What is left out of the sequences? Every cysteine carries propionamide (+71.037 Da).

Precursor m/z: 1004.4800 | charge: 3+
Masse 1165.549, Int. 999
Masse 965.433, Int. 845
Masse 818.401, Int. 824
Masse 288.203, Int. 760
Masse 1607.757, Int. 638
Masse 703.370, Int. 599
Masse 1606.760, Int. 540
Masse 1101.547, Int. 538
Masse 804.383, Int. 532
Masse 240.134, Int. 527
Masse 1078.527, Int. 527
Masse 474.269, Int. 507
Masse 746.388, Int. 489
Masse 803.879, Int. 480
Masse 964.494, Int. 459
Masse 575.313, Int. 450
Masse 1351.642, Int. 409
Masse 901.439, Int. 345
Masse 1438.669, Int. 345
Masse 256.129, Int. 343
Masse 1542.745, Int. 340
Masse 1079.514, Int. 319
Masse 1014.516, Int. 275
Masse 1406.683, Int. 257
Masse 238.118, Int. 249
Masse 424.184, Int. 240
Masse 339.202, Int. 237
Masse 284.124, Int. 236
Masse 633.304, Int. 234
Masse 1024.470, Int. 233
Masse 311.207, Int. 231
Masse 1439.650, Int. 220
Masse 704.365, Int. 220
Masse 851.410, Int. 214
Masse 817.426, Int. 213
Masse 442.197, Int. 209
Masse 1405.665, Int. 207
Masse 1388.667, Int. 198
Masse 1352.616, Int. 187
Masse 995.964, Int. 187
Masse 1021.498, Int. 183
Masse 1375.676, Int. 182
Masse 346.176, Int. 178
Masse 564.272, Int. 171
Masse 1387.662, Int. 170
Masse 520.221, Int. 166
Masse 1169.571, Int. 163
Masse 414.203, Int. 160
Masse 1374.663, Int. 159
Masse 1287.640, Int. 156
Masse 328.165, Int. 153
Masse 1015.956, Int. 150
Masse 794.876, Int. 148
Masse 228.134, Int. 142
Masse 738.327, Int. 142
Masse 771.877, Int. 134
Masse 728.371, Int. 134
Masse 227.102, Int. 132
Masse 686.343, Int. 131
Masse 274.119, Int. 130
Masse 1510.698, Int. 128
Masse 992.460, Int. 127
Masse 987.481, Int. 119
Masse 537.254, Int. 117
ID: AFPTFCLLGPEGTPASWSLM(+15.99)DQTGEIR
Estimated confidence: confident
Formula: C134H203N33O42S2; Calculated monoisotopic mass: 3010.4205 Da; Observed mass: 3010.418 Da
Assignments: 227.102 is int PE | 238.118 is int GTP-H2O | 256.129 is int GTP | 274.119 is int SW | 284.124 is int GPE | 288.203 is y(2) | 328.165 is int FPT-H2O | 346.176 is int FPT | 474.269 is y(4) | 520.221 is int PTFC | 564.272 is b(5) | 575.313 is y(5) | 633.304 is int PTFCL | 686.343 is y(6)-NH3 | 703.370 is y(6) | 738.327 is b(6) | 746.388 is int PTFCLL | 771.877 is y(14)-CH4SO++ | 794.876 is y(14)-H2O++ | 803.879 is y(14)++ | 804.383 is y(14)++ iso1 | 818.401 is y(7) | 851.410 is b(7) | 901.439 is y(8)-CH4SO | 964.494 is b(8) | 965.433 is y(8) | 995.964 is y(18)++ | 1014.516 is y(9)-CH4SO | 1015.956 is y(19)-NH3++ | 1021.498 is b(9) | 1024.470 is y(19)++ | 1078.527 is y(9) | 1101.547 is y(10)-CH4SO | 1165.549 is y(10) | 1351.642 is y(11) | 1374.663 is y(12)-CH4SO | 1375.676 is y(12)-CH4SO iso1 | 1387.662 is b(13)-H2O | 1388.667 is y(25)-NH3++ | 1405.665 is b(13) | 1438.669 is y(12) | 1542.745 is y(14)-CH4SO | 1606.760 is y(14) | 1607.757 is y(14) iso1

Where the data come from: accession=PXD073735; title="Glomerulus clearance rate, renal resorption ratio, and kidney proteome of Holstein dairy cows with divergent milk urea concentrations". The material is from Bos taurus. The sample: strain: German Holstein; material: kidney cortex and medulla; medium: total mixed ration, 15% crude protein. Proteins were cut into peptides with trypsin. MS used: Q Exactive HF.